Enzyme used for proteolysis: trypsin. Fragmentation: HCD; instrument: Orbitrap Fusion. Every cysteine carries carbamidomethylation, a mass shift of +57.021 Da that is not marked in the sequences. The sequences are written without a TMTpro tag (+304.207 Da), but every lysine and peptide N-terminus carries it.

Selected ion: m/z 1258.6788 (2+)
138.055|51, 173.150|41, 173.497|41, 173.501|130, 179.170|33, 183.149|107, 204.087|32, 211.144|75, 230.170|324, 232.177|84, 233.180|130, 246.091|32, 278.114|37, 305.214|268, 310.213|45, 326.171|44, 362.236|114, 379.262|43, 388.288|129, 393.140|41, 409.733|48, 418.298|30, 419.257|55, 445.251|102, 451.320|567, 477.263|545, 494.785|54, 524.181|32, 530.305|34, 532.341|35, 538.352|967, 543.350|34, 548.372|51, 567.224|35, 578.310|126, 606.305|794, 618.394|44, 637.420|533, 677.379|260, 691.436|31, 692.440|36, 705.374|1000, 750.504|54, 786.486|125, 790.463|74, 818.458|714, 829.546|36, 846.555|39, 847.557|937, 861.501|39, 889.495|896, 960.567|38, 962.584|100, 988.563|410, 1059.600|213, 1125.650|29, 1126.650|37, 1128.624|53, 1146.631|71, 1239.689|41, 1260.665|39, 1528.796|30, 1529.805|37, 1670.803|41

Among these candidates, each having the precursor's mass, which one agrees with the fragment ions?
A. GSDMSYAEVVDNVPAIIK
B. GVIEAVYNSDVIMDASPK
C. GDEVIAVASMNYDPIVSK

C
Matches (b and y ions) = 2 for A, 3 for B and 18 for C.

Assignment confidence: 99%
Peak identities: internal PI-CO at 183.149 | internal PI at 211.144 | internal MN at 246.091 | internal NY at 278.114 | whole tag at 305.214 | internal PIV at 310.213 | internal DPI at 326.171 | b1 at 362.236 | internal NYD at 393.140 | y1 at 451.320 | b2 at 477.263 | internal MNYD at 524.181 | y2 at 538.352 | a3 at 578.310 | b3 at 606.305 | y3 at 637.420 | a4 at 677.379 | b4 at 705.374 | y4 at 750.504 | a5 at 790.463 | b5 at 818.458 | y5-H2O at 829.546 | y5 at 847.557 | a6 at 861.501 | b6 at 889.495 | a7 at 960.567 | y6 at 962.584 | b7 at 988.563 | b8 at 1059.600 | y7 at 1125.650 | y7 isotope at 1126.650 | b9-H2O at 1128.624 | b9 at 1146.631 | y8 at 1239.689 | y11 at 1528.796 | y11 isotope at 1529.805